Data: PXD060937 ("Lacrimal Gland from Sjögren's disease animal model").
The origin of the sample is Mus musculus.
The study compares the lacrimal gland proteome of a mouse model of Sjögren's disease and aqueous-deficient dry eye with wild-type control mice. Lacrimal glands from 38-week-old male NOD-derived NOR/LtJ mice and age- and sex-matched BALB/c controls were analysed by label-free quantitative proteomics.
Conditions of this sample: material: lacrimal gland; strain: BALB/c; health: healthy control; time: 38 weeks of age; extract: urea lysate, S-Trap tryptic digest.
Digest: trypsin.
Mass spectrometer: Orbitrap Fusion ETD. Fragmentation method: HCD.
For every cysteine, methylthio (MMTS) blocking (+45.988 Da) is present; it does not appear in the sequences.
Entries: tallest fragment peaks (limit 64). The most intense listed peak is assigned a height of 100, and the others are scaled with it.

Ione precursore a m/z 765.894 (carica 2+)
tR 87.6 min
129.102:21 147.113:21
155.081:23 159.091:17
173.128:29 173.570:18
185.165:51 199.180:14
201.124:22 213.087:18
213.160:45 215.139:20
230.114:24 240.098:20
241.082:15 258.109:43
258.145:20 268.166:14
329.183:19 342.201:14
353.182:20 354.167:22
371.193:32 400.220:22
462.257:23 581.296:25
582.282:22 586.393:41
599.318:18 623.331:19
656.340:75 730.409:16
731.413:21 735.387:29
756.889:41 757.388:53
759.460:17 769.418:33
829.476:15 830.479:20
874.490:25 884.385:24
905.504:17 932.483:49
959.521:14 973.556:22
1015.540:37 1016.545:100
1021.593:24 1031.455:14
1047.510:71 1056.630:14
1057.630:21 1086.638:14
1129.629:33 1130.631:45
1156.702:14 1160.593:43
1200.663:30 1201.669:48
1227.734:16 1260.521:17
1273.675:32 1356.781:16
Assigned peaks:
mz,ion
147.11,y1 +K
462.26,y4 +SVE
599.32,y5 +H
656.34,y6 +G
769.42,y7 +I
1047.51,y9 +DY
1160.59,y10 +L
1273.68,y11 +L
258.11,b2 +QE
371.19,b3 +L
932.48,b8
129.10,y1-18
258.15,y2-18
240.10,b2-18
241.08,b2-17
353.18,b3-18
354.17,b3-17
581.30,b5-18
582.28,b5-17
230.11,a2
756.89,parent-18^2
757.39,parent-17^2
342.20,int(LLD)
Possible identities:
#1 QELLDYIGHSVEK [0.80]
#2 QEILDYIGHSVEK [0.20]
The I/L forms fit the peaks equally well.
Measured neutral mass: 1529.773 Da